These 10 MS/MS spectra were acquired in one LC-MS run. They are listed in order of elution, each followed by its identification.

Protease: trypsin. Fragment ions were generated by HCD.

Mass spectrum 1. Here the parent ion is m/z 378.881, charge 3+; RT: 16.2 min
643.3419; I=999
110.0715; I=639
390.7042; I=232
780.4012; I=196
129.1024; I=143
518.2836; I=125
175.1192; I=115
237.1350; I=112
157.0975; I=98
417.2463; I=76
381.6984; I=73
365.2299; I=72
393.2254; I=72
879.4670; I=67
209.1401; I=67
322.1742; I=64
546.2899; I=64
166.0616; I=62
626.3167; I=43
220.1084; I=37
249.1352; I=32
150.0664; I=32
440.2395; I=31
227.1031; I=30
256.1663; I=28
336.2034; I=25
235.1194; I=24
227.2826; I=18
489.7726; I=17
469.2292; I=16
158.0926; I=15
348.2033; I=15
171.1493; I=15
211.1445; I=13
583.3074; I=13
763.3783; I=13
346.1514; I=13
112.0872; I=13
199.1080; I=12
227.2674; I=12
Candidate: VGVVHPELER
Reliability: almost certain, 99%
Other candidates: none found
Calculated monoisotopic mass: 1133.6193 Da
Bonds covered: 8 of 9
Neutral mass: 1133.621 Da
Interpreted peaks:
643.3419; I=999 = y5
110.0715; I=639 = imm. H
390.7042; I=232 = y6 2+
780.4012; I=196 = y6
129.1024; I=143 = a2
518.2836; I=125 = y9 2+
175.1192; I=115 = y1
237.1350; I=112 = internal VH
157.0975; I=98 = b2
417.2463; I=76 = y3
381.6984; I=73 = y6-H2O 2+
365.2299; I=72 = none
393.2254; I=72 = internal GVVH
879.4670; I=67 = y7
209.1401; I=67 = internal VH-CO
322.1742; I=64 = y5 2+
546.2899; I=64 = y4
166.0616; I=62 = none
626.3167; I=43 = y5-NH3
220.1084; I=37 = none
249.1352; I=32 = none
150.0664; I=32 = none
440.2395; I=31 = y7 2+
227.1031; I=30 = internal PE
256.1663; I=28 = b3
336.2034; I=25 = internal VVH
235.1194; I=24 = internal HP
227.2826; I=18 = none
489.7726; I=17 = y8 2+
469.2292; I=16 = internal PELE
158.0926; I=15 = y1-NH3
348.2033; I=15 = none
171.1493; I=15 = none
211.1445; I=13 = none
583.3074; I=13 = none
763.3783; I=13 = y6-NH3
346.1514; I=13 = none
112.0872; I=13 = imm. R-NH3
199.1080; I=12 = internal PE-CO
227.2674; I=12 = none

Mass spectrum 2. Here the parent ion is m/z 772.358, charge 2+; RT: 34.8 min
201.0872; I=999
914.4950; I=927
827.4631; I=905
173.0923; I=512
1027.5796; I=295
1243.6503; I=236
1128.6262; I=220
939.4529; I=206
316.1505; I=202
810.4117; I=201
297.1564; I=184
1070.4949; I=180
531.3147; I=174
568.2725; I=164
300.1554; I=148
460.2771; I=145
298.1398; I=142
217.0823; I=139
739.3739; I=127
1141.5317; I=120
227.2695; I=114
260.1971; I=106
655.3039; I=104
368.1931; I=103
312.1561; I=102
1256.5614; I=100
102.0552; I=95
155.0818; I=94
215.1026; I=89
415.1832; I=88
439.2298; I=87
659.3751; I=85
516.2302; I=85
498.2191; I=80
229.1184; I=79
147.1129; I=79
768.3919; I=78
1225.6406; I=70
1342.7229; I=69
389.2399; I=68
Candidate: SSLDAMEAGYSVGTR
Reliability: highly likely, 90%
Other candidates: none found
Calculated monoisotopic mass: 1542.6984 Da
Bonds covered: 6 of 14
Neutral mass: 1542.701 Da
Interpreted peaks:
201.0872; I=999 = none
914.4950; I=927 = none
827.4631; I=905 = none
173.0923; I=512 = none
1027.5796; I=295 = none
1243.6503; I=236 = none
1128.6262; I=220 = none
939.4529; I=206 = y9
316.1505; I=202 = none
810.4117; I=201 = y8
297.1564; I=184 = none
1070.4949; I=180 = y10
531.3147; I=174 = none
568.2725; I=164 = none
300.1554; I=148 = none
460.2771; I=145 = none
298.1398; I=142 = none
217.0823; I=139 = none
739.3739; I=127 = y7
1141.5317; I=120 = y11
227.2695; I=114 = none
260.1971; I=106 = none
655.3039; I=104 = none
368.1931; I=103 = none
312.1561; I=102 = none
1256.5614; I=100 = y12
102.0552; I=95 = imm. E
155.0818; I=94 = none
215.1026; I=89 = none
415.1832; I=88 = none
439.2298; I=87 = none
659.3751; I=85 = none
516.2302; I=85 = none
498.2191; I=80 = none
229.1184; I=79 = none
147.1129; I=79 = none
768.3919; I=78 = none
1225.6406; I=70 = none
1342.7229; I=69 = none
389.2399; I=68 = none

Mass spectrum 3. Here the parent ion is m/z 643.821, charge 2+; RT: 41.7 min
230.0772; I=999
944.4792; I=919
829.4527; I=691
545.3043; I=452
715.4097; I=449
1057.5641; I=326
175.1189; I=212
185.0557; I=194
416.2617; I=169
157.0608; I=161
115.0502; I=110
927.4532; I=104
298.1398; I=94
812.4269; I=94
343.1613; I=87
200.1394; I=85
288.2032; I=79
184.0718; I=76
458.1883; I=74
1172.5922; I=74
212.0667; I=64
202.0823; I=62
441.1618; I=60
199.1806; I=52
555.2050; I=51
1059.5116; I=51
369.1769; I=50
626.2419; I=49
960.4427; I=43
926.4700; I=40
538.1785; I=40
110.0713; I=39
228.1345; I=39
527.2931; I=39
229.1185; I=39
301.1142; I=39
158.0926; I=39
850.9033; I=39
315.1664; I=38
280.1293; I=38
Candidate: NN(deam)LDNAVEQLR
Reliability: almost certain, 98%
Other candidates: none found
Calculated monoisotopic mass: 1285.6262 Da
Bonds covered: 9 of 10
Neutral mass: 1285.627 Da
Interpreted peaks:
230.0772; I=999 = b2
944.4792; I=919 = y8
829.4527; I=691 = y7
545.3043; I=452 = y4
715.4097; I=449 = y6
1057.5641; I=326 = y9
175.1189; I=212 = y1
185.0557; I=194 = none
416.2617; I=169 = y3
157.0608; I=161 = none
115.0502; I=110 = none
927.4532; I=104 = y8-NH3
298.1398; I=94 = none
812.4269; I=94 = y7-NH3
343.1613; I=87 = b3
200.1394; I=85 = none
288.2032; I=79 = y2
184.0718; I=76 = none
458.1883; I=74 = b4
1172.5922; I=74 = y10
212.0667; I=64 = b2-H2O
202.0823; I=62 = a2
441.1618; I=60 = b4-NH3
199.1806; I=52 = none
555.2050; I=51 = b5-NH3
1059.5116; I=51 = none
369.1769; I=50 = none
626.2419; I=49 = b6-NH3
960.4427; I=43 = none
926.4700; I=40 = y8-H2O
538.1785; I=40 = none
110.0713; I=39 = none
228.1345; I=39 = none
527.2931; I=39 = y4-H2O
229.1185; I=39 = internal N(deam)L
301.1142; I=39 = internal DNA
158.0926; I=39 = y1-NH3
850.9033; I=39 = none
315.1664; I=38 = a3
280.1293; I=38 = none

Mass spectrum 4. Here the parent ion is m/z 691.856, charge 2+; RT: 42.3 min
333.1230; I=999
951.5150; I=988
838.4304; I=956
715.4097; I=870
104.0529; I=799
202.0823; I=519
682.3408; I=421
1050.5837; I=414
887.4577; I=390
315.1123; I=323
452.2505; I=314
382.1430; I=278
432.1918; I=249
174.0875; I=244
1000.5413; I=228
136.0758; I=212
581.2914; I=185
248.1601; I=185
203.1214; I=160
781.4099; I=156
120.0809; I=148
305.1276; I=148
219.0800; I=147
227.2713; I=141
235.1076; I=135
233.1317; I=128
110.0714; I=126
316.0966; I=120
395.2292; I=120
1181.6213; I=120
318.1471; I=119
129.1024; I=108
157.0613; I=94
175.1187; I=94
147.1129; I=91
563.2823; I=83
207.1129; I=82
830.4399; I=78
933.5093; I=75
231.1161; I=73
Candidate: NSMVIGVTEGFTK
Reliability: almost certain, 99%
Other candidates: none found
Calculated monoisotopic mass: 1381.6912 Da
Bonds covered: 11 of 12
Neutral mass: 1381.697 Da
Interpreted peaks:
333.1230; I=999 = b3
951.5150; I=988 = y9
838.4304; I=956 = y8
715.4097; I=870 = none
104.0529; I=799 = imm. M
202.0823; I=519 = b2
682.3408; I=421 = y6
1050.5837; I=414 = y10
887.4577; I=390 = none
315.1123; I=323 = b3-H2O
452.2505; I=314 = y4
382.1430; I=278 = none
432.1918; I=249 = b4
174.0875; I=244 = a2
1000.5413; I=228 = none
136.0758; I=212 = none
581.2914; I=185 = y5
248.1601; I=185 = y2
203.1214; I=160 = internal MV-CO
781.4099; I=156 = y7
120.0809; I=148 = imm. F
305.1276; I=148 = a3
219.0800; I=147 = internal SM
227.2713; I=141 = none
235.1076; I=135 = none
233.1317; I=128 = none
110.0714; I=126 = none
316.0966; I=120 = b3-NH3
395.2292; I=120 = y3
1181.6213; I=120 = y11
318.1471; I=119 = internal SMV
129.1024; I=108 = y1-H2O
157.0613; I=94 = none
175.1187; I=94 = none
147.1129; I=91 = y1
563.2823; I=83 = y5-H2O
207.1129; I=82 = none
830.4399; I=78 = none
933.5093; I=75 = y9-H2O
231.1161; I=73 = internal MV

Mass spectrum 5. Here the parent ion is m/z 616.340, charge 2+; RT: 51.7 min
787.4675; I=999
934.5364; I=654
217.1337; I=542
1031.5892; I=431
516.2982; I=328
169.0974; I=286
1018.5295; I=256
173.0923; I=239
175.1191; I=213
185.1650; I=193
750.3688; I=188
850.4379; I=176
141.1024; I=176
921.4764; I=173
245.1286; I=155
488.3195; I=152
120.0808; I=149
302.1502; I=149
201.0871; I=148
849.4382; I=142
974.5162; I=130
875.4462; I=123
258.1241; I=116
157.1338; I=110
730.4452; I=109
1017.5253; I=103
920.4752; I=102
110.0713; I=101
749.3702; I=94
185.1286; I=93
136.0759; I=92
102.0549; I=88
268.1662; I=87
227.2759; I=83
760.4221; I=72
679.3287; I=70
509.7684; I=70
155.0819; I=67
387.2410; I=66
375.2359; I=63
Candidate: AEPFGIEITVR
Reliability: almost certain, 99%
Other candidates: none found
Calculated monoisotopic mass: 1230.6608 Da
Bonds covered: 7 of 10
Neutral mass: 1230.665 Da
Interpreted peaks:
787.4675; I=999 = y7
934.5364; I=654 = y8
217.1337; I=542 = internal PF-CO
1031.5892; I=431 = y9
516.2982; I=328 = y9 2+
169.0974; I=286 = none
1018.5295; I=256 = none
173.0923; I=239 = a2
175.1191; I=213 = y1
185.1650; I=193 = none
750.3688; I=188 = none
850.4379; I=176 = none
141.1024; I=176 = none
921.4764; I=173 = none
245.1286; I=155 = internal PF
488.3195; I=152 = y4
120.0808; I=149 = imm. F
302.1502; I=149 = internal PFG
201.0871; I=148 = b2
849.4382; I=142 = none
974.5162; I=130 = none
875.4462; I=123 = none
258.1241; I=116 = none
157.1338; I=110 = none
730.4452; I=109 = y6
1017.5253; I=103 = none
920.4752; I=102 = none
110.0713; I=101 = none
749.3702; I=94 = none
185.1286; I=93 = none
136.0759; I=92 = none
102.0549; I=88 = imm. E
268.1662; I=87 = none
227.2759; I=83 = none
760.4221; I=72 = none
679.3287; I=70 = none
509.7684; I=70 = none
155.0819; I=67 = none
387.2410; I=66 = none
375.2359; I=63 = y3

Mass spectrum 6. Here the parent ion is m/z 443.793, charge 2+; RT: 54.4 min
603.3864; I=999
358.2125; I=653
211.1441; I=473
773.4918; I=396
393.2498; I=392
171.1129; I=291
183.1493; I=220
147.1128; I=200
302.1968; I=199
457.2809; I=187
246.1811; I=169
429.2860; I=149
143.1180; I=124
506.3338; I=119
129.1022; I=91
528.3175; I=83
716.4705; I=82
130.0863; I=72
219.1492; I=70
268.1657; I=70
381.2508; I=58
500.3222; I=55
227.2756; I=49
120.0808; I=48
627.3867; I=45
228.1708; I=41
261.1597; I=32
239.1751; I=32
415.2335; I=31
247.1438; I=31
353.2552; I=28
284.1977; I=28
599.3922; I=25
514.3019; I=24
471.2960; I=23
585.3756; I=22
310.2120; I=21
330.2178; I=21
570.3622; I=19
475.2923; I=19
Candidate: LGLPLFVK
Reliability: almost certain, 99%
Other candidates: none found
Calculated monoisotopic mass: 885.5688 Da
Bonds covered: 7 of 7
Neutral mass: 885.571 Da
Interpreted peaks:
603.3864; I=999 = y5
358.2125; I=653 = internal PLF
211.1441; I=473 = internal LP
773.4918; I=396 = y7
393.2498; I=392 = y3
171.1129; I=291 = b2
183.1493; I=220 = internal LP-CO
147.1128; I=200 = y1
302.1968; I=199 = y5 2+
457.2809; I=187 = internal PLFV
246.1811; I=169 = y2
429.2860; I=149 = none
143.1180; I=124 = a2
506.3338; I=119 = y4
129.1022; I=91 = y1-H2O
528.3175; I=83 = none
716.4705; I=82 = y6
130.0863; I=72 = y1-NH3
219.1492; I=70 = internal FV-CO
268.1657; I=70 = internal GLP
381.2508; I=58 = b4
500.3222; I=55 = none
227.2756; I=49 = none
120.0808; I=48 = imm. F
627.3867; I=45 = none
228.1708; I=41 = y2-H2O
261.1597; I=32 = internal LF
239.1751; I=32 = none
415.2335; I=31 = none
247.1438; I=31 = internal FV
353.2552; I=28 = a4
284.1977; I=28 = b3
599.3922; I=25 = none
514.3019; I=24 = none
471.2960; I=23 = internal LPLF
585.3756; I=22 = none
310.2120; I=21 = none
330.2178; I=21 = none
570.3622; I=19 = none
475.2923; I=19 = none

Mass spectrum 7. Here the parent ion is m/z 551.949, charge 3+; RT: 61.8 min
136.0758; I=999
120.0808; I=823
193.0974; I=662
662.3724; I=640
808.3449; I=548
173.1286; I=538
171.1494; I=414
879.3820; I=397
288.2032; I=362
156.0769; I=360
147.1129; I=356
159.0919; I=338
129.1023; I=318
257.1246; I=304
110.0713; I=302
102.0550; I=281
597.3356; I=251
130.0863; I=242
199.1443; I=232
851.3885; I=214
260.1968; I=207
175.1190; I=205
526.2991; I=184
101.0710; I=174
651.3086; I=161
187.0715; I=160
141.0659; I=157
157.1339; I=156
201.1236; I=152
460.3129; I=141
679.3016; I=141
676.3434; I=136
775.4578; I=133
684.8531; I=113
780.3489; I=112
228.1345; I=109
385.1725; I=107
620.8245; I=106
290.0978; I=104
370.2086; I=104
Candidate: ADVQGSVEAISDSLLK + a sodium ion in place of a proton (+21.982 Da) (site open)
Reliability: highly likely, 90%
Other candidates: none found
Neutral mass: 1652.825 Da
Interpreted peaks:
136.0758; I=999 = none
120.0808; I=823 = none
193.0974; I=662 = none
662.3724; I=640 = y6
808.3449; I=548 = b8
173.1286; I=538 = none
171.1494; I=414 = none
879.3820; I=397 = b9
288.2032; I=362 = none
156.0769; I=360 = none
147.1129; I=356 = y1
159.0919; I=338 = none
129.1023; I=318 = y1-H2O
257.1246; I=304 = none
110.0713; I=302 = none
102.0550; I=281 = none
597.3356; I=251 = none
130.0863; I=242 = y1-NH3
199.1443; I=232 = none
851.3885; I=214 = a9
260.1968; I=207 = y2
175.1190; I=205 = none
526.2991; I=184 = none
101.0710; I=174 = imm. Q
651.3086; I=161 = none
187.0715; I=160 = b2
141.0659; I=157 = none
157.1339; I=156 = none
201.1236; I=152 = none
460.3129; I=141 = y4
679.3016; I=141 = none
676.3434; I=136 = y13-NH3 2+
775.4578; I=133 = y7
684.8531; I=113 = y13 2+
780.3489; I=112 = a8
228.1345; I=109 = none
385.1725; I=107 = none
620.8245; I=106 = y12 2+
290.0978; I=104 = internal SDS
370.2086; I=104 = none

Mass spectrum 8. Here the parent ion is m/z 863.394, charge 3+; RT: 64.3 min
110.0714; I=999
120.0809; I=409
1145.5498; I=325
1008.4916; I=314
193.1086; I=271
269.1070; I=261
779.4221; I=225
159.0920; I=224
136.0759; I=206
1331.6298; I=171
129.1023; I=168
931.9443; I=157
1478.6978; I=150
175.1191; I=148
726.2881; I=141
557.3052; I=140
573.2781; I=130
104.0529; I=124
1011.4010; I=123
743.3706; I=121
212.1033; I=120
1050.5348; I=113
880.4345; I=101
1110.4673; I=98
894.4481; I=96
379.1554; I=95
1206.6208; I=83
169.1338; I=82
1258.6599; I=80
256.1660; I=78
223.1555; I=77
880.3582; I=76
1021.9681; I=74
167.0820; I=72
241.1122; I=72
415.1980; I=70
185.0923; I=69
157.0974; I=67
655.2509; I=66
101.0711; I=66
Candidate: HMQEEAPGMVFWHNDGWTIFR
Reliability: almost certain, 99%
Other candidates: none found
Calculated monoisotopic mass: 2587.1525 Da
Bonds covered: 12 of 20
Neutral mass: 2587.160 Da
Interpreted peaks:
110.0714; I=999 = imm. H
120.0809; I=409 = imm. F
1145.5498; I=325 = y9
1008.4916; I=314 = y8
193.1086; I=271 = none
269.1070; I=261 = b2
779.4221; I=225 = y6
159.0920; I=224 = imm. W
136.0759; I=206 = none
1331.6298; I=171 = y10
129.1023; I=168 = none
931.9443; I=157 = y15 2+
1478.6978; I=150 = y11
175.1191; I=148 = y1
726.2881; I=141 = b6
557.3052; I=140 = none
573.2781; I=130 = y9 2+
104.0529; I=124 = imm. M
1011.4010; I=123 = b9
743.3706; I=121 = none
212.1033; I=120 = none
1050.5348; I=113 = none
880.4345; I=101 = none
1110.4673; I=98 = b10
894.4481; I=96 = y7
379.1554; I=95 = b3-H2O
1206.6208; I=83 = none
169.1338; I=82 = none
1258.6599; I=80 = none
256.1660; I=78 = none
223.1555; I=77 = none
880.3582; I=76 = b8
1021.9681; I=74 = none
167.0820; I=72 = none
241.1122; I=72 = a2
415.1980; I=70 = none
185.0923; I=69 = none
157.0974; I=67 = none
655.2509; I=66 = b5
101.0711; I=66 = imm. Q

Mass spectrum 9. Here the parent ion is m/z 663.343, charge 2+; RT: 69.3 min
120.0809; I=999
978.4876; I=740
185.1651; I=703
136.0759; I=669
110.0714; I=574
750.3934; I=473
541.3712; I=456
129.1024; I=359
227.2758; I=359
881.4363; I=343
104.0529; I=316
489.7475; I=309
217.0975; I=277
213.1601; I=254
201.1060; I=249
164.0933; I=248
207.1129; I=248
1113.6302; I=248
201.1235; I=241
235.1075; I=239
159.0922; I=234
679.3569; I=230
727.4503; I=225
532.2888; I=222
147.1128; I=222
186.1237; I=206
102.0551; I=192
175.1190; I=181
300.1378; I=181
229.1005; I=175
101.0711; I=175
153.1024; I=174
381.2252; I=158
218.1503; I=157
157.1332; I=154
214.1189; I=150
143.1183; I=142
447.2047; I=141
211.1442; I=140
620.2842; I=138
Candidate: FSLPMAFWQAK
Reliability: almost certain, 99%
Other candidates: none found
Calculated monoisotopic mass: 1324.6638 Da
Bonds covered: 8 of 10
Neutral mass: 1324.671 Da
Interpreted peaks:
120.0809; I=999 = imm. F
978.4876; I=740 = y8
185.1651; I=703 = none
136.0759; I=669 = none
110.0714; I=574 = none
750.3934; I=473 = y6
541.3712; I=456 = none
129.1024; I=359 = y1-H2O
227.2758; I=359 = none
881.4363; I=343 = y7
104.0529; I=316 = imm. M
489.7475; I=309 = y8 2+
217.0975; I=277 = b2-H2O
213.1601; I=254 = none
201.1060; I=249 = internal PM-CO
164.0933; I=248 = none
207.1129; I=248 = a2
1113.6302; I=248 = none
201.1235; I=241 = y2-NH3
235.1075; I=239 = b2
159.0922; I=234 = imm. W
679.3569; I=230 = y5
727.4503; I=225 = none
532.2888; I=222 = y4
147.1128; I=222 = y1
186.1237; I=206 = none
102.0551; I=192 = none
175.1190; I=181 = none
300.1378; I=181 = internal PMA
229.1005; I=175 = internal PM
101.0711; I=175 = imm. Q
153.1024; I=174 = none
381.2252; I=158 = none
218.1503; I=157 = y2
157.1332; I=154 = none
214.1189; I=150 = none
143.1183; I=142 = none
447.2047; I=141 = internal PMAF
211.1442; I=140 = internal LP
620.2842; I=138 = none

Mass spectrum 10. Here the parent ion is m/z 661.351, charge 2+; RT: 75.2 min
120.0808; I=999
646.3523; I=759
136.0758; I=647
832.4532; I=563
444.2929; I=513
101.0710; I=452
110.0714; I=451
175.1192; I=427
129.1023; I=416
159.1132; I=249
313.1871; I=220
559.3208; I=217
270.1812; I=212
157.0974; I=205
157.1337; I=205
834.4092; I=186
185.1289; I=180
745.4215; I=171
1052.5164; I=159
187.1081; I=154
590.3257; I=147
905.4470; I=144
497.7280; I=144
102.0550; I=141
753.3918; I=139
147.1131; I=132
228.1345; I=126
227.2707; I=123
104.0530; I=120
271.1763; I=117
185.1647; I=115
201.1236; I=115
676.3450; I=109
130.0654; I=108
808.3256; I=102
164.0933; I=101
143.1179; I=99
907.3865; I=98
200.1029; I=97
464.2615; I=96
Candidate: (carb)-IIFAGTPDFAAR
Reliability: highly likely, 85%
Other candidates: other (less likely, 15%)
Calculated monoisotopic mass: 1320.6826 Da
Bonds covered: 7 of 11
Neutral mass: 1320.687 Da
Interpreted peaks:
120.0808; I=999 = imm. F
646.3523; I=759 = b6
136.0758; I=647 = none
832.4532; I=563 = none
444.2929; I=513 = none
101.0710; I=452 = none
110.0714; I=451 = none
175.1192; I=427 = y1
129.1023; I=416 = a1
159.1132; I=249 = none
313.1871; I=220 = none
559.3208; I=217 = none
270.1812; I=212 = b2
157.0974; I=205 = b1
157.1337; I=205 = none
834.4092; I=186 = y8
185.1289; I=180 = none
745.4215; I=171 = none
1052.5164; I=159 = y10
187.1081; I=154 = none
590.3257; I=147 = none
905.4470; I=144 = y9
497.7280; I=144 = none
102.0550; I=141 = none
753.3918; I=139 = none
147.1131; I=132 = none
228.1345; I=126 = none
227.2707; I=123 = none
104.0530; I=120 = none
271.1763; I=117 = none
185.1647; I=115 = none
201.1236; I=115 = none
676.3450; I=109 = y6
130.0654; I=108 = none
808.3256; I=102 = none
164.0933; I=101 = none
143.1179; I=99 = none
907.3865; I=98 = none
200.1029; I=97 = none
464.2615; I=96 = y4